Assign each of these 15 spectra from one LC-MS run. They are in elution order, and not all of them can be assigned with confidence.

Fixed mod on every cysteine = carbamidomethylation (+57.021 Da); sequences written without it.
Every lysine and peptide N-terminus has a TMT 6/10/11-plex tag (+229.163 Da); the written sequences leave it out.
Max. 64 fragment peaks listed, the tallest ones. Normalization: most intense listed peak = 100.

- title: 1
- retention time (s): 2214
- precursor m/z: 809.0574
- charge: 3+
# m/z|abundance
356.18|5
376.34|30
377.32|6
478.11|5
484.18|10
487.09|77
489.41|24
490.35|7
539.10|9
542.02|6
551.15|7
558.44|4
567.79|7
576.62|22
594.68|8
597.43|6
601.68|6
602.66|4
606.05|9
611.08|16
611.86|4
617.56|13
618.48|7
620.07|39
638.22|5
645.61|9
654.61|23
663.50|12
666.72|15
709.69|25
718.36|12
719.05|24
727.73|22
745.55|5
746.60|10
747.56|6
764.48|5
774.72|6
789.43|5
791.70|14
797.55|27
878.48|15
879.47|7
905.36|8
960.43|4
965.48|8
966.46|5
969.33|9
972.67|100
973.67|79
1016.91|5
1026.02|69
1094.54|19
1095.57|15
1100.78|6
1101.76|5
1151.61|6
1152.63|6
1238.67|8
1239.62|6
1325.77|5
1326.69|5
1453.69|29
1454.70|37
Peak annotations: y1 +K (376.34) | y2 +L (489.41) | y3 +Q (617.56) | y4 +E (746.60) | y6 +PE (972.67) | y6^2 (487.09) | y7 +Q (1100.78) | y9^2 +SS (638.22) | y10^2 +G (666.72) | y12^2 +SE (774.72) | b5 (764.48) | b6 +N (878.48) | b7 +S (965.48) | b8 +E (1094.54) | b9 +G (1151.61) | b9^2 (576.62) | b10 +S (1238.67) | b10^2 (620.07) | b11 +S (1325.77) | b12 +Q (1453.69) | b12^2 (727.73) | b16^2 (969.33) | b10-H2O^2 (611.08) | b11-H2O^2 (654.61) | b12-H2O^2 (718.36) | b11^2 or b4 (663.50) | y1 isotope (377.32) | y2 isotope (490.35) | y3 isotope (618.48) | y4 isotope (747.56) | b6 isotope (879.47) | b7 isotope (966.46) | y6 isotope (973.67) | b8 isotope (1095.57) | b9 isotope (1152.63) | b10 isotope (1239.62)
Best candidate: ADSCTNSEGSSQPEEQLK
P(correct): 99%
Runners-up: none in contention
Protein: Transcription factor 20 (TCF20, Q9UGU0)
Position in protein: 495-512
Order not shown by the fragments: A1-T5, P13-E14

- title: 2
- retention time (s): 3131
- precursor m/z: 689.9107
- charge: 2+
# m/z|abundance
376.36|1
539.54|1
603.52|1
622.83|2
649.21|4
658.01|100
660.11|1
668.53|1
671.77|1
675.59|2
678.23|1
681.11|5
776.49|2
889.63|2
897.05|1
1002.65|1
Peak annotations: y1 +K (376.36) | precursor-H2O^2 (681.11)
Best candidate: M(ox)LLTNNAK
P(correct): 95%
Runners-up: M(ox)LLDERK, probability 5%
Protein: Integrator complex subunit 2 (INTS2, Q9H0H0)
Position in protein: 743-750
Order not shown by the fragments: M1-A7

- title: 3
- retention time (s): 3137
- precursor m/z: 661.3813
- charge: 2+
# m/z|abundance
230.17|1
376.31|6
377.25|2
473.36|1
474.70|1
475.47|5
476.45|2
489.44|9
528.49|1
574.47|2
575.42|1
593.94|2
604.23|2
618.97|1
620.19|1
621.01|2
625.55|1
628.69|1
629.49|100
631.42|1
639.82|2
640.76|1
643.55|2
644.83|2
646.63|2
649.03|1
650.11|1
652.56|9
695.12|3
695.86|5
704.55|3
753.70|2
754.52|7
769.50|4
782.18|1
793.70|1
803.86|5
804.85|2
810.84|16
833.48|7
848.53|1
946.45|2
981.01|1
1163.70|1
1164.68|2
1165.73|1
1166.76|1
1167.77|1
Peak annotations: y1 +K (376.31) | y2 +L (489.44) | b5 (833.48) | precursor-H2O^2 (652.56)
Best candidate: M(ox)NINDLK
P(correct): 50%
Runners-up: M(ox)NLGDGLK, probability 40%

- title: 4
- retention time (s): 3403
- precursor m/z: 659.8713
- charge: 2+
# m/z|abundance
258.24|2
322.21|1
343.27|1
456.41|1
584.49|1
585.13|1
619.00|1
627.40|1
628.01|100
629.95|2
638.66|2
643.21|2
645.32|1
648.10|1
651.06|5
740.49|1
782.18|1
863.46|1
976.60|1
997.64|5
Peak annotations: y2 +M(ox)R (322.21) | b2 +LL (456.41) | b3 +Q (584.49) | b5 +GV (740.49) | b7 +QE (997.64) | precursor-H2O^2 (651.06)
Best candidate: LLQGVQEM(ox)R
P(correct): 90%
Runners-up: none in contention
Protein: Pleckstrin homology-like domain family B member 3 (PHLDB3, Q6NSJ2)
Position in protein: 215-223
Order not shown by the fragments: L1-L2, G4-V5, Q6-E7, M8-R9

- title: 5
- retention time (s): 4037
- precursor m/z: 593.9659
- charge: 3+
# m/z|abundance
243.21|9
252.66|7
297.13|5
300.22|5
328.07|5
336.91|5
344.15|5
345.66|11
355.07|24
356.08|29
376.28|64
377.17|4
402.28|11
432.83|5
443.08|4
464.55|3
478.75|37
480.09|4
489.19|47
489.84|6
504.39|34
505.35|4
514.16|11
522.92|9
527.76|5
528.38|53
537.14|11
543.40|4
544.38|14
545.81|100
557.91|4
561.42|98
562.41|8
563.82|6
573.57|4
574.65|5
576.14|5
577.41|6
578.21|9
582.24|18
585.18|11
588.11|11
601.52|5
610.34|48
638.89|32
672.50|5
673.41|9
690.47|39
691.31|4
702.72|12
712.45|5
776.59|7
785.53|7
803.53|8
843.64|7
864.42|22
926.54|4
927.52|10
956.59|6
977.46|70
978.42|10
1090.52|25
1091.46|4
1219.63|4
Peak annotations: y1 +K (376.28) | y2 +Q (504.39) | y3 +G (561.42) | y4 +E (690.47) | y4^2 (345.66) | y5 +L (803.53) | y5^2 (402.28) | b5 (864.42) | b5^2 (432.83) | b6 +L (977.46) | b6^2 (489.19) | b7 +L (1090.52) | b7^2 (545.81) | b8 +E (1219.63) | b8^2 (610.34) | b9^2 +G (638.89) | b10^2 +Q (702.72) | y3-H2O (543.40) | y3-NH3 (544.38) | y4-H2O (672.50) | y4-NH3 (673.41) | y5-H2O (785.53) | y1 isotope (377.17) | y2 isotope (505.35) | y3 isotope (562.41) | y4 isotope (691.31) | b6 isotope (978.42) | b7 isotope (1091.46)
Best candidate: DEDCDLLEGQK
P(correct): 99%
Runners-up: none in contention
Protein: Protein odr-4 homolog (ODR4, Q5SWX8)
Position in protein: 228-238
Order not shown by the fragments: D1-D5

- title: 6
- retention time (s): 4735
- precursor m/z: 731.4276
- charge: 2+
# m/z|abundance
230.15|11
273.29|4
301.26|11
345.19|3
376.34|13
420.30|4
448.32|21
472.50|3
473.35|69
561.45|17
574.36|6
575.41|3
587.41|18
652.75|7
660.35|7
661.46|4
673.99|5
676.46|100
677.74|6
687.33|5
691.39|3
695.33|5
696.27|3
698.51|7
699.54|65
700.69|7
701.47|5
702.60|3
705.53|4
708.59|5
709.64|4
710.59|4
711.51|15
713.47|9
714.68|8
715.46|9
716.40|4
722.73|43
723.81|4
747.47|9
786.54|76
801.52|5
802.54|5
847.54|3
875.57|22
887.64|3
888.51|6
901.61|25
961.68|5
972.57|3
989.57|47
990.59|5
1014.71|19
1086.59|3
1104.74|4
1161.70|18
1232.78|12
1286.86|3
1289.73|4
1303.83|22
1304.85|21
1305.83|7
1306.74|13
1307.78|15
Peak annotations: y1 +K (376.34) | y2 +P (473.35) | y3 +N (587.41) | y4 +Q (715.46) | y5 +A (786.54) | y6 +D (901.61) | y7 +L (1014.71) | y8 +F (1161.70) | b1 +A (301.26) | b2 +F (448.32) | b3 +L (561.45) | b4 +D (676.46) | b5 +A (747.47) | b6 +Q (875.57) | b7 +N (989.57) | b8 +P (1086.59) | y4-NH3 (698.51) | b7-NH3 (972.57) | a1 (273.29) | a2 (420.30) | a6 (847.54) | a7 (961.68) | precursor-H2O^2 (722.73) | y4 isotope (716.40) | b7 isotope (990.59)
Best candidate: AFLDAQNPK
P(correct): 99%
Runners-up: none in contention
Protein: Rho guanine nucleotide exchange factor TIAM1 (TIAM1, Q13009)
Position in protein: 1167-1175
Order not shown by the fragments: none

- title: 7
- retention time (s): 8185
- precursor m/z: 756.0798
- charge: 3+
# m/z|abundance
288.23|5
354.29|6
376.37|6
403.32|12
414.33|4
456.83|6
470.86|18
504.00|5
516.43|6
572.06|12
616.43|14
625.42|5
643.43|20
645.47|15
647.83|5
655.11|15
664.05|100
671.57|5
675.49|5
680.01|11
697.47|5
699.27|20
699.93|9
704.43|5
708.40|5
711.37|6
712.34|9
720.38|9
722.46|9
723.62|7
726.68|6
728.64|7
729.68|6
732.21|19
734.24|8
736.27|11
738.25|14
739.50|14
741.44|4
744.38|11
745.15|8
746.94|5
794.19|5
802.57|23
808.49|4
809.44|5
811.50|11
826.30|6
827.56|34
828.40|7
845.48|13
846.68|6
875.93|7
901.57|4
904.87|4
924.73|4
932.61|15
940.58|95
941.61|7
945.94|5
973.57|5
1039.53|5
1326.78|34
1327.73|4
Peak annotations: y2 +LR (288.23) | y3 +D (403.32) | y4 +I (516.43) | y5 +E (645.47) | y6 +V (744.38) | y7 +T (845.48) | y8 +Q (973.57) | y12 (1326.78) | y12^2 (664.05) | y13^2 +I (720.38) | b4 (616.43) | b6 +PN (827.56) | b7 +I (940.58) | b7^2 (470.86) | b14^2 (811.50) | b16^2 +EI (932.61) | y12-H2O^2 (655.11) | b6-H2O (809.44) | b14-H2O^2 (802.57) | b6 isotope (828.40) | y7 isotope (846.68) | b7 isotope (941.61) | y12 isotope (1327.73)
Best candidate: ITGDPNIPAGQQTVEIDLR
P(correct): 99%
Runners-up: none in contention
Protein: F-box only protein 31 (FBXO31, Q5XUX0)
Position in protein: 331-349
Order not shown by the fragments: I1-D4, P5-N6, P8-Q11, L18-R19

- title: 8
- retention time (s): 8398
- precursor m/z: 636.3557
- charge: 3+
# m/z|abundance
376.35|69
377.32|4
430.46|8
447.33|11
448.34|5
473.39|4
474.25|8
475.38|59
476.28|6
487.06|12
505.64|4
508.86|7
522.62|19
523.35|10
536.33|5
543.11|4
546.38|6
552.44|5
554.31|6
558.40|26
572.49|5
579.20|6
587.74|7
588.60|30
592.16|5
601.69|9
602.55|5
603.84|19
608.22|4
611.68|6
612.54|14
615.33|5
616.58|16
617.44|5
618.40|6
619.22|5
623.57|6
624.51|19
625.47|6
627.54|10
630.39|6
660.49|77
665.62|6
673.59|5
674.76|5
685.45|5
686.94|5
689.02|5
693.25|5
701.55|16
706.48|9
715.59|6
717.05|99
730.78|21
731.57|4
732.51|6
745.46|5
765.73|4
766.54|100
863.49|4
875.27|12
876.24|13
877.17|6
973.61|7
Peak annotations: y1 +K (376.35) | y2 +V (475.38) | y3 +L (588.60) | y4 +L (701.55) | b8^2 (554.31) | b9^2 +V (603.84) | b10^2 +L (660.49) | b11^2 +L (717.05) | b12^2 +V (766.54) | y1 isotope (377.32) | y2 isotope (476.28)
Best candidate: SGDICNACVLLVK
P(correct): 99%
Runners-up: none in contention
Protein: SIN3-HDAC complex-associated factor (SINHCAF, Q9NP50)
Position in protein: 49-61
Order not shown by the fragments: S1-C8

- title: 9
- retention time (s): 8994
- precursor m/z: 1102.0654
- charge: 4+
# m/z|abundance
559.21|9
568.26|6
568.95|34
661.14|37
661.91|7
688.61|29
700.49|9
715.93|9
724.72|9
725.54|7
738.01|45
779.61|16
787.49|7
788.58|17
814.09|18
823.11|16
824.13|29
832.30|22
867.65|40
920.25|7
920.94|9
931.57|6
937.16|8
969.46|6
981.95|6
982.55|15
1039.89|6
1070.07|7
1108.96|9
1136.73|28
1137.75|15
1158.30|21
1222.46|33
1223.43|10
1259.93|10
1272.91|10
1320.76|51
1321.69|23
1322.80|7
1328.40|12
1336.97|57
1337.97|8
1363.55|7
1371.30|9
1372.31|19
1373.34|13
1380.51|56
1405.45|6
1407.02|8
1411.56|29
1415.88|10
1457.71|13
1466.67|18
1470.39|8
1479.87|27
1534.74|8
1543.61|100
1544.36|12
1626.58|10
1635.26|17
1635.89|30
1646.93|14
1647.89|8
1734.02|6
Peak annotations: y9 (982.55) | y11 +PG (1136.73) | y11^2 (568.95) | y13 +PS (1320.76) | y13^2 (661.14) | y16 +PTQ (1646.93) | y16^2 (824.13) | y17 +S (1734.02) | y18^2 +Q (931.57) | y19^2 +T (981.95) | y26^2 (1372.31) | y27^2 +S (1415.88) | y28^2 +T (1466.67) | b5 (787.49) | b10^2 (688.61) | b11^2 +V (738.01) | b12^2 +T (788.58) | b13^2 +S (832.30) | b15^2 +PL (937.16) | b18^2 +SQQ (1108.96) | b19^2 +V (1158.30) | b20^2 +Q (1222.46) | b21^2 +T (1272.91) | b22^2 +Q (1336.97) | b23^2 +S (1380.51) | b26^2 +PTQ (1543.61) | b28^2 +PS (1635.26) | b23-H2O^2 (1371.30) | b25-H2O^2 (1470.39) | b28-H2O^2 (1626.58) | y6 or b4 (700.49) | y17^2 or y8-H2O (867.65) | y11 isotope (1137.75) | y13 isotope (1321.69) | y16 isotope (1647.89)
Best candidate: FEHGSPSYIQVTSPLSQQVQTQSPTQPSPGPGQALQNVR
P(correct): 99%
Runners-up: none in contention
Order not shown by the fragments: F1-S5, P6-Q10, P14-L15, S16-Q18, P24-Q26, P27-S28, P29-G30, P31-R39

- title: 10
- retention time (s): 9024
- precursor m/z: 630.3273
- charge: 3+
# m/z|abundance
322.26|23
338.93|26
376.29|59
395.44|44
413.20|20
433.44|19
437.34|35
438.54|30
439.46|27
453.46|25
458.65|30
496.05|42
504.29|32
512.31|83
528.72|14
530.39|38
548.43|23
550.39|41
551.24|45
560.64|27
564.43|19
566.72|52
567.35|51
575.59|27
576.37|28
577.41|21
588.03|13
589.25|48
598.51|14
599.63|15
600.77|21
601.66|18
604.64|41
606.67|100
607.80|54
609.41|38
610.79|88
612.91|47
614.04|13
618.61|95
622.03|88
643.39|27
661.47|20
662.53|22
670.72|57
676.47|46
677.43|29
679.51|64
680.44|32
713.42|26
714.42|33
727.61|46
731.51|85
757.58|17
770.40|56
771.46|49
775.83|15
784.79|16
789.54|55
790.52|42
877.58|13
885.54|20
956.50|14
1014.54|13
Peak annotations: y2 +FR (322.26) | y3 +D (437.34) | y4 +I (550.39) | y5 +Y (713.42) | y6 +G (770.40) | y8 +GE (956.50) | b4 (676.47) | b5 +I (789.54) | b8^2 +SGG (496.05) | b9^2 +E (560.64) | b10^2 +G (589.25) | b11^2 +Y (670.72) | b13^2 +ID (784.79) | y11-H2O^2 (598.51) | b11-H2O^2 (661.47)
Best candidate: SM(ox)LVISGGEGYIDFR
P(correct): 90%
Runners-up: none in contention
Protein: C-Jun-amino-terminal kinase-interacting protein 4 (SPAG9, O60271)
Position in protein: 1268-1282
Order not shown by the fragments: S1-V4, S6-G7, F14-R15

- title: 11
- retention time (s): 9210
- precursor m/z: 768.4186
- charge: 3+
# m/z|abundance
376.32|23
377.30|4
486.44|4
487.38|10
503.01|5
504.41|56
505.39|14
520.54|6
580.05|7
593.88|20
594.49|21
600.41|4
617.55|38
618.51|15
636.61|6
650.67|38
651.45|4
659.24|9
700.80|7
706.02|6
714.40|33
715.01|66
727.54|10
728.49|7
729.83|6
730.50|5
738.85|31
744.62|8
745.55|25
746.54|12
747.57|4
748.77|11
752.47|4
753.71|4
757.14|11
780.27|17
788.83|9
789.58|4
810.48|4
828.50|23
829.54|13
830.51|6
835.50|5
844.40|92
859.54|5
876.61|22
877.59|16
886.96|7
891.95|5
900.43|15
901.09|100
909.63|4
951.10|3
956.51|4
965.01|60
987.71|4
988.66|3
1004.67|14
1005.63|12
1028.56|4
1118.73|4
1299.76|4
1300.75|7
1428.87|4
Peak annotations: y1 +K (376.32) | y2 +Q (504.41) | y3 +L (617.55) | y4 +Q (745.55) | y5 +M (876.61) | y6 +Q (1004.67) | y6^2 (503.01) | y10^2 (738.85) | y11^2 +T (788.83) | b5 (828.50) | b7^2 +PN (520.54) | b8^2 +F (593.88) | b9 +L (1299.76) | b9^2 (650.67) | b10^2 +Q (714.40) | b12^2 +MQ (844.40) | b13^2 +L (900.43) | y2-H2O (486.44) | y2-NH3 (487.38) | y3-NH3 (600.41) | y5-NH3 (859.54) | y6-NH3 (987.71) | b5-H2O (810.48) | b4 or y4-H2O (727.54) | b11^2 or y11-H2O^2 (780.27) | y1 isotope (377.30) | y2 isotope (505.39) | y3 isotope (618.51) | y4 isotope (746.54) | b5 isotope (829.54)
Best candidate: CHSLTPNFLQMQLQK
P(correct): 99%
Runners-up: none in contention
Protein: Kelch-like ECH-associated protein 1 (KEAP1, Q14145)
Position in protein: 273-287
Order not shown by the fragments: C1-L4, P6-N7

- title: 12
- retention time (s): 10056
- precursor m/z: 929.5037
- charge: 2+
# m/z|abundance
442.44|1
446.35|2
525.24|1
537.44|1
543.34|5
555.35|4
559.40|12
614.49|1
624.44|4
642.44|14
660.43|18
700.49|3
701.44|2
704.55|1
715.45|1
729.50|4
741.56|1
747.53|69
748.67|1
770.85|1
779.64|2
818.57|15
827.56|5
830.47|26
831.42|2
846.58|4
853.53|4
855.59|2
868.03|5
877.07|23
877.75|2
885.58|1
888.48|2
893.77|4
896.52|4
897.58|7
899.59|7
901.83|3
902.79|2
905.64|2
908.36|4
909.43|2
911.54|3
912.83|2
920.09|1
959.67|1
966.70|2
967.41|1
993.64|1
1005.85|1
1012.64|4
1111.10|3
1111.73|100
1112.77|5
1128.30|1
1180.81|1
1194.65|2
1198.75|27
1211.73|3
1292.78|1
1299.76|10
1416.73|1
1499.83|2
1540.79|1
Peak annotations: y7 (660.43) | y8 +S (747.53) | y9 +V (846.58) | y13 (1299.76) | b3 +ESL (559.40) | b6 +PQD (899.59) | b7 +L (1012.64) | b8 +V (1111.73) | b9 +S (1198.75) | y7-H2O (642.44) | y8-H2O (729.50) | y8 isotope (748.67) | b8 isotope (1112.77)
Best candidate: ESLPQDLVSPSGTLVS
P(correct): 99%
Runners-up: none in contention
Protein: Tectonic-like complex member MKS1 (MKS1, Q9NXB0)
Position in protein: 544-559
Order not shown by the fragments: E1-L3, P4-D6, P10-S16

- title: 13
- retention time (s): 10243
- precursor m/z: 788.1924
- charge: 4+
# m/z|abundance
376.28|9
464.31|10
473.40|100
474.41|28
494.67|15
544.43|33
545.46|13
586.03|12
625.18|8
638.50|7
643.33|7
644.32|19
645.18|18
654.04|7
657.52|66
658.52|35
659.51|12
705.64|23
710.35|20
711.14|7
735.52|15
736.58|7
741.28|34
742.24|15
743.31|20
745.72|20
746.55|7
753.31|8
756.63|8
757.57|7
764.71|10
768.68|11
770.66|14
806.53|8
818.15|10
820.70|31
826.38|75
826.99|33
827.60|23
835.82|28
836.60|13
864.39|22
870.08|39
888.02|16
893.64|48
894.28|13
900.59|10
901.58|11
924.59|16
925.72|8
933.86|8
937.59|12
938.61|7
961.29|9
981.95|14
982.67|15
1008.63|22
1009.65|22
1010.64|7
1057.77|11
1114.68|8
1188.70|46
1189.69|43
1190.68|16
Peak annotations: y1 +K (376.28) | y2 +P (473.40) | y3 +A (544.43) | y4 +I (657.52) | y5 +V (756.63) | y9 (1114.68) | y13^2 (741.28) | y18^2 (981.95) | b6 (900.59) | b9 +SSN (1188.70) | b14^2 (835.82) | b17-H2O^2 (961.29) | y2 isotope (474.41) | y3 isotope (545.46) | y4 isotope (658.52) | b9 isotope (1189.69)
Best candidate: QETAQISSNPPTSVPTAPALSSVIAPK
P(correct): 90%
Runners-up: none in contention
Protein: TOM1-like protein 1 (TOM1L1, O75674)
Position in protein: 165-191
Order not shown by the fragments: Q1-I6, S7-N9, P10-V14, P15-P18, A19-S22

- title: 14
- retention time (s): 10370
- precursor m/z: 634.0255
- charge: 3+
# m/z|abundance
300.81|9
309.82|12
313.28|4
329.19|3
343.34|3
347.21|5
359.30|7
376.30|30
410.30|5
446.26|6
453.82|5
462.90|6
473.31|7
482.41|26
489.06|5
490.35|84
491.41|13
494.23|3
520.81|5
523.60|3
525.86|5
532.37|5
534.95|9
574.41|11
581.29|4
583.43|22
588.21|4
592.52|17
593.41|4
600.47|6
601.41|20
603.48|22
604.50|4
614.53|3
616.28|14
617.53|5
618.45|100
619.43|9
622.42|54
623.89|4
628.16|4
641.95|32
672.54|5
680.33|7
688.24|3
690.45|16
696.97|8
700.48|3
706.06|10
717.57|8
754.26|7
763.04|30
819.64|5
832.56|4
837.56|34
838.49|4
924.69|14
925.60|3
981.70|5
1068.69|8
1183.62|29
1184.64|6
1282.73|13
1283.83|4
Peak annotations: y1 +K (376.30) | y3 +QN (618.45) | y3^2 (309.82) | y4 +V (717.57) | y5 +D (832.56) | y8^2 +SGS (532.37) | b1 +L (343.34) | b3 +FL (603.48) | b4 +S (690.45) | b5 +F (837.56) | b6 +S (924.69) | b6^2 (462.90) | b7 +G (981.70) | b8 +S (1068.69) | b8^2 (534.95) | b9 +D (1183.62) | b9^2 (592.52) | b10 +V (1282.73) | b10^2 (641.95) | b12^2 +QN (763.04) | y3-H2O (600.47) | y3-NH3 (601.41) | y4-NH3 (700.48) | b4-H2O (672.54) | b6-H2O^2 (453.82) | b7-H2O^2 (482.41) | b8-H2O^2 (525.86) | b9-H2O^2 (583.43) | y2 or b2 (490.35) | b11-H2O^2 or y11-H2O^2 (696.97) | y11^2 or b11^2 (706.06) | b3 isotope (604.50) | y3 isotope (619.43) | b5 isotope (838.49) | b6 isotope (925.60) | b9 isotope (1184.64) | b10 isotope (1283.83)
Best candidate: LFLSFSGSDVQNK
P(correct): 99%
Runners-up: none in contention
Protein: Sorting nexin-8 (SNX8, Q9Y5X2)
Position in protein: 173-185
Order not shown by the fragments: F2-L3, Q11-N12

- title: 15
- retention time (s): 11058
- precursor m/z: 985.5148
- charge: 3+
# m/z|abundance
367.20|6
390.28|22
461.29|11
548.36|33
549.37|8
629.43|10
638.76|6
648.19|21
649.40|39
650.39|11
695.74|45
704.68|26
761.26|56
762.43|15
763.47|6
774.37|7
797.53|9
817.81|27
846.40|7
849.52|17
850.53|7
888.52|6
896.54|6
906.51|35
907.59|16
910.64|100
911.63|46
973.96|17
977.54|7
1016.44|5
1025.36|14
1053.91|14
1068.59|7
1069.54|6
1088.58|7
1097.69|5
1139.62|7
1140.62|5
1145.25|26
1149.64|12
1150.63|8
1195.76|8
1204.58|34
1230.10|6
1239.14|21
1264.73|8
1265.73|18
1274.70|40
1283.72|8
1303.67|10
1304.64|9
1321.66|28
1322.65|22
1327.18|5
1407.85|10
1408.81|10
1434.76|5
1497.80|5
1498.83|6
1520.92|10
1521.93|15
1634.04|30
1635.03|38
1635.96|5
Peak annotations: y3 +SQR (390.28) | y4 +A (461.29) | y5 +S (548.36) | y6 +T (649.40) | y8 +SL (849.52) | y9 +G (906.51) | y10 +A (977.54) | y12 +GD (1149.64) | y13 +D (1264.73) | y14 +G (1321.66) | y15 +L (1434.76) | y16^2 +L (774.37) | b4 (629.43) | b6 +PA (797.53) | b7 +L (910.64) | b12 (1407.85) | b12^2 (704.68) | b13 +L (1520.92) | b13^2 (761.26) | b14 +L (1634.04) | b14^2 (817.81) | b19^2 (1025.36) | b20^2 +G (1053.91) | b23^2 +SLT (1204.58) | y9-H2O (888.52) | y14-H2O (1303.67) | y5 isotope (549.37) | y6 isotope (650.39) | y8 isotope (850.53) | y9 isotope (907.59) | b7 isotope (911.63) | y12 isotope (1150.63) | y14-H2O isotope (1304.64) | y14 isotope (1322.65) | b12 isotope (1408.81) | b14 isotope (1635.03)
Best candidate: VGQDPALPADTLLLGDGDAGSLTSASQR
P(correct): 99%
Runners-up: none in contention
Protein: Chromosome transmission fidelity protein 18 homolog (CHTF18, Q8WVB6)
Position in protein: 604-631
Order not shown by the fragments: V1-D4, P5-A6, P8-L12, G17-D18, S21-L22, S26-R28

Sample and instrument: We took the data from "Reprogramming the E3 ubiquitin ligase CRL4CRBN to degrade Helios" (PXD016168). The sample was prepared from Homo sapiens. Sample conditions: run type: fraction series; strain: Jurkat; material: cells; health: T-cell acute lymphoblastic leukemia cell line; time: 4 hours; tmt channels: vehicle (DMSO) x3, ALV1 1 µM, ALV2 1 µM; fraction: 21. The proteins had been digested by trypsin. Instrument: Orbitrap Fusion Lumos, CID. The fragment scans are low resolution (about ±0.5 m/z).